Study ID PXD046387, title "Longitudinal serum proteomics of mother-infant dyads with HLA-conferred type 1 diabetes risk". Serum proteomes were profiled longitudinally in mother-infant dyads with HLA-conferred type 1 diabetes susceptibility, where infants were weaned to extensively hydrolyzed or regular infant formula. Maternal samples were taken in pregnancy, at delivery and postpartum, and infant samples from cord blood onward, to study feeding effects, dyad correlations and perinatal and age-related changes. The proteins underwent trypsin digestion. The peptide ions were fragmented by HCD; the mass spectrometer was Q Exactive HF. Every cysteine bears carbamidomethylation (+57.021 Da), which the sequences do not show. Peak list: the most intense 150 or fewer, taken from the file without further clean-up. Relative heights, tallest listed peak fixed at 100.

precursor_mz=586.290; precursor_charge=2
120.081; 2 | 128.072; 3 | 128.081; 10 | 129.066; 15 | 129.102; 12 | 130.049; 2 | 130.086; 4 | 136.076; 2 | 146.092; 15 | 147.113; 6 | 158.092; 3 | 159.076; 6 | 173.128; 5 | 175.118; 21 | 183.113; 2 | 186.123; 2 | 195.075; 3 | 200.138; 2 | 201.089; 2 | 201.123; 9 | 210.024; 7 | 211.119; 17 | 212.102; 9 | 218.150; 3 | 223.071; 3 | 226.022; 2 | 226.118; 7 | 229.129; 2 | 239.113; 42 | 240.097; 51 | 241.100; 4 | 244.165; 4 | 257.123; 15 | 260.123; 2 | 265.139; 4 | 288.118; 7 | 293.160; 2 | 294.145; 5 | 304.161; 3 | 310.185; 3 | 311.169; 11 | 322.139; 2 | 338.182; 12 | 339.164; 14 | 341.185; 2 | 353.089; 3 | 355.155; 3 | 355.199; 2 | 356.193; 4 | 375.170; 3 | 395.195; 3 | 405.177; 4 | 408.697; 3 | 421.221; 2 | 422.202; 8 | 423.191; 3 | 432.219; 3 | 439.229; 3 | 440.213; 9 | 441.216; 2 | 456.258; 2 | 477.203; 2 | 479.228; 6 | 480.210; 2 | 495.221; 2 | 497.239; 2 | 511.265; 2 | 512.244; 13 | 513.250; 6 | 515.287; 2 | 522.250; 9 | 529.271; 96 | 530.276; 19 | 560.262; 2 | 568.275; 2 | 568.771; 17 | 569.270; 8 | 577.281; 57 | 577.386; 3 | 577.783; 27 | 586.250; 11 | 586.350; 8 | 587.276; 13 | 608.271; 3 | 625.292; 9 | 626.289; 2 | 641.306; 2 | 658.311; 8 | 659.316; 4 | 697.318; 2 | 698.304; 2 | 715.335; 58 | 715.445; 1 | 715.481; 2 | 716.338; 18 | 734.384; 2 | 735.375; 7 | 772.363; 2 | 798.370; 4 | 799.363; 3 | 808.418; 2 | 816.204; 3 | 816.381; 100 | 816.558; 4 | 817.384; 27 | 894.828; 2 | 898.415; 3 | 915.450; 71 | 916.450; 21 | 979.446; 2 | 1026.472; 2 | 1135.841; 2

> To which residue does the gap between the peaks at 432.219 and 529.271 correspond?
Between the peaks lies a gap of 97.052, matching proline (P), for which the residue mass is 97.053.

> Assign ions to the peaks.
175.12 y(1); 304.16 y(2); 432.22 y(3); 529.27 y(4); 658.31 y(5); 715.34 y(6); 816.38 y(7); 408.70 y(7) 2+; 915.45 y(8); 257.12 b(2); 356.19 b(3); 158.09 y(1)-NH3; 511.27 y(4)-H2O; 512.24 y(4)-NH3; 697.32 y(6)-H2O; 698.30 y(6)-NH3; 798.37 y(7)-H2O; 799.36 y(7)-NH3; 898.42 y(8)-NH3; 1026.47 y(9)-NH3; 239.11 b(2)-H2O; 240.10 b(2)-NH3; 338.18 b(3)-H2O; 339.16 b(3)-NH3; 439.23 b(4)-H2O; 440.21 b(4)-NH3; 497.24 b(5)-NH3; 625.29 b(6)-H2O; 979.45 b(9)-H2O; 229.13 a(2); 577.28 precursor-H2O 2+; 159.08 TG internal; 173.13 VT-CO internal; 183.11 VT-H2O internal; 201.12 VT internal; 226.12 PQ internal; 288.12 TGE internal; 241.10 b(2)-NH3 M+1; 441.22 b(4)-NH3 M+1; 513.25 y(4)-NH3 M+1; 530.28 y(4) M+1; 577.78 precursor-H2O 2+ M+1; 659.32 y(5) M+1; 716.34 y(6) M+1; 817.38 y(7) M+1; 916.45 y(8) M+1

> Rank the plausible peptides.
QQVTGEPQER (confidence 99%)

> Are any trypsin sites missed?
No missed sites.